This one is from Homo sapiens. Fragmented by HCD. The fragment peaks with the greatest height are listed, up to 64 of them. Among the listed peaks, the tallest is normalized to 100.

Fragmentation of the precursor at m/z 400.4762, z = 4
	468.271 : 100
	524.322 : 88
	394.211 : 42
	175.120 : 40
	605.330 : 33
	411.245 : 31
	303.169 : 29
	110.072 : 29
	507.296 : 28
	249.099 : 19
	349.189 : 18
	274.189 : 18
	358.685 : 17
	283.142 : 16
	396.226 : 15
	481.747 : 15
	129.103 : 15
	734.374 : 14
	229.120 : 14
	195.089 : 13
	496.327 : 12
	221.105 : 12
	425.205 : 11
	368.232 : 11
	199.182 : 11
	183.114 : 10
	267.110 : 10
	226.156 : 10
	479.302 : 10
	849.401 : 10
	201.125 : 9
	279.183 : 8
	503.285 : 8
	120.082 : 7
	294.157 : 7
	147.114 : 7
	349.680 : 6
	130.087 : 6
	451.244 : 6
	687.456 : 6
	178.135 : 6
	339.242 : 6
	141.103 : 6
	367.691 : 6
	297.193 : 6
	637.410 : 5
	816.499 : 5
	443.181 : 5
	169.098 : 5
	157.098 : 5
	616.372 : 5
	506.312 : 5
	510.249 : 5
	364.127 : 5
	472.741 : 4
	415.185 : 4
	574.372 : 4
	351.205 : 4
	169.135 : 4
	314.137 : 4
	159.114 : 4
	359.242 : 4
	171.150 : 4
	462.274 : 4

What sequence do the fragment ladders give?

In neutral form, the 4+ precursor at m/z 400.4762 has a mass of 1597.876 Da.

Series: y; read from: C-terminus; start: water plus a proton (19.018):
y1 175.120: +156.102 = R
y2 274.189: +99.069 = V
y3 411.245: +137.056 = H
y4 468.271: +57.026 = G
y5 605.330: +137.059 = H
y6 734.374: +129.044 = E
y7 849.401: +115.027 = D
MH+ - last y ion: 749.48 = a gap that this step does not resolve

b ions in order from the N-terminus, measured from a proton (1.007):
b2 226.156: +225.149 = tentatively K + P, order unknown
b3 297.193: +71.037 = A
b5 524.322: +227.129 = tentatively A + R, or L/I + N, or Q + V, order unknown
b6 637.410: +113.088 = L/I

From b 637.410, y 849.401 and the neutral mass: 113.08 = L/I

Together the steps give (225.149 Da)A(227.129 Da)LLDEHGHVR, with each open stretch written as its mass. L = Leu or Ile.

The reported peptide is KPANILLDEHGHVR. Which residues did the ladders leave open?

The gap of 225.149 is KP, calculated 225.148.
The gap of 227.129 is NI, calculated 227.127.
The whole peptide comes to 1597.869 Da, against 1597.876 measured.

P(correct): 0.99
Annotation:
- immonium H, 110.07
- int. PA-CO, 141.10
- int. PA, 169.10
- y(1)+, 175.12
- int. HG, 195.09
- int. LD-CO, 201.13
- b(2)+, 226.16
- int. LD, 229.12
- int. EH-H2O, 249.10
- int. EH, 267.11
- y(2)+, 274.19
- b(3)-H2O+, 279.18
- int. PAN, 283.14
- int. GHV, 294.16
- b(3)+, 297.19
- y(5)++, 303.17
- y(6)-H2O++, 358.69
- y(6)++, 367.69
- b(4)-NH3+, 394.21
- int. PANI, 396.23
- y(3)+, 411.25
- y(7)++, 425.21
- y(4)-NH3+, 451.24
- y(4)+, 468.27
- y(8)-H2O++, 472.74
- y(8)++, 481.75
- a(5)+, 496.33
- b(5)-H2O+, 506.31
- b(5)-NH3+, 507.30
- b(5)+, 524.32
- y(5)+, 605.33
- b(6)+, 637.41
- y(6)+, 734.37
- y(7)+, 849.40